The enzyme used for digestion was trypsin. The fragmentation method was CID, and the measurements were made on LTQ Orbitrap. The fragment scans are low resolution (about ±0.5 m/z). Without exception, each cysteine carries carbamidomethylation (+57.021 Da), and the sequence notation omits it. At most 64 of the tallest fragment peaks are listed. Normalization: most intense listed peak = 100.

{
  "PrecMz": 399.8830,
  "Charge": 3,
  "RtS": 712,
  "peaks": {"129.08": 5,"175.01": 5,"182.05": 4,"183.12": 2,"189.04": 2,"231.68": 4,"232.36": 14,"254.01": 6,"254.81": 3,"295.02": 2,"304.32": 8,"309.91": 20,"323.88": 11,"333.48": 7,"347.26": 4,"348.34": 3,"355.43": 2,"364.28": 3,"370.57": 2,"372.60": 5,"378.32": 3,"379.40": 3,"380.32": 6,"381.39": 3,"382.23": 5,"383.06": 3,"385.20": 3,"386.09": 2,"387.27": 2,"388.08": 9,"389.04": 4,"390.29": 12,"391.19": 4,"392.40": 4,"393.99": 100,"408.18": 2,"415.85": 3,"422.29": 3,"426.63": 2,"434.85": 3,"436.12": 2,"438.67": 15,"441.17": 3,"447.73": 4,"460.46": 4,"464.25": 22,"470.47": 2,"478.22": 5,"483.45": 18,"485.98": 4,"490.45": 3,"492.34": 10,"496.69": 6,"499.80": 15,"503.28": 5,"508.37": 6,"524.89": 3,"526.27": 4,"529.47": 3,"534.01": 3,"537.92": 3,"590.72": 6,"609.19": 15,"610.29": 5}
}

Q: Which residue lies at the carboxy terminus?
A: Arginine, symbol R.

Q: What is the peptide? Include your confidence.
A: QAAPALGREER, probability 99%

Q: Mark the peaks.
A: y_8(3+) (309.91); y_5(2+) (323.88); prec-H2O(3+) (393.99); b_9-H2O(2+) (438.67); y_8(2+) (464.25); y_9(2+) (499.80); b_7 (609.19); b_7 M+1 (610.29)

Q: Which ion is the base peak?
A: m/z 393.99 represents prec-H2O(3+), namely the whole peptide after loss of water.

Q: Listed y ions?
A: y5, y8 and y9.

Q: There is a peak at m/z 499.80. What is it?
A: Peak m/z 499.80 -> y_9(2+): the last 9 residues (APALGREER), charge 2+.